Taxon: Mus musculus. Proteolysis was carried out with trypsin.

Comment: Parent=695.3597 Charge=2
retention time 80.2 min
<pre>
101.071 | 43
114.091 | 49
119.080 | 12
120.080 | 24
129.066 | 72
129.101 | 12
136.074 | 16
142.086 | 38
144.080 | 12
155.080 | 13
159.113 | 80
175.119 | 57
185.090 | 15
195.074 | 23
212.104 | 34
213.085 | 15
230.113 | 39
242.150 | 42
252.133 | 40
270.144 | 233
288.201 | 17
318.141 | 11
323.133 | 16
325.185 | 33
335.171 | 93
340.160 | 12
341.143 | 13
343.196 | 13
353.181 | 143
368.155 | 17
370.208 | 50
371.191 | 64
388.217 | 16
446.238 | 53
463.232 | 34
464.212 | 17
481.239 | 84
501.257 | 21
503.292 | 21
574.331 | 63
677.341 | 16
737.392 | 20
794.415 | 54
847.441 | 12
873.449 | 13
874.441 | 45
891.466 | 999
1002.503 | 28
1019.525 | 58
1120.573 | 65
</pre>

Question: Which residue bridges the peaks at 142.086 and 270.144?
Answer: Observed 128.058, residue mass 128.059, matched to glutamine (Q).

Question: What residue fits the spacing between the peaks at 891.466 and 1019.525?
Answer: It works out to 128.059, which fits glutamine (Q) (residue mass 128.059).

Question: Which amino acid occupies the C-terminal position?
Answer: Arginine, symbol R.

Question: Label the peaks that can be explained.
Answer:
- y8, 891.47
- b2, 270.14
- b3-H2O, 353.18
- b4-H2O, 481.24
- y10, 1120.57
- b3, 371.19
- y5, 574.33
- y9, 1019.53
- y1, 175.12
- y7, 794.42
- y8^2+, 446.24
- a1, 114.09
- y8-NH3, 874.44
- imm(Q), 101.07
- a2, 242.15
- b2-H2O, 252.13
- int(QT), 230.11
- b1, 142.09
- int(QT-H2O), 212.10
- y9-NH3, 1002.50
- y4, 503.29
- y9-H2O^2+, 501.26
- y6, 737.39
- y2, 288.20
- imm(Y), 136.07
- int(PG), 155.08
- y8-H2O, 873.45
- a3, 343.20

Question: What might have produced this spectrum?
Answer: (+27.99)-IQTQPGYANTLR (highly likely)

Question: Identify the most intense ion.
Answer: m/z 891.466 = y8; the last 8 residues (PGYANTLR), charge 1+.

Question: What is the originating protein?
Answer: Solute carrier family 25 member 3 (Slc25a3, Q8VEM8), residues 185 to 196.

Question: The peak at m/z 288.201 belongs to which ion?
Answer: The identity of the m/z 288.201 peak is y2: the last 2 residues (LR), charge 1+.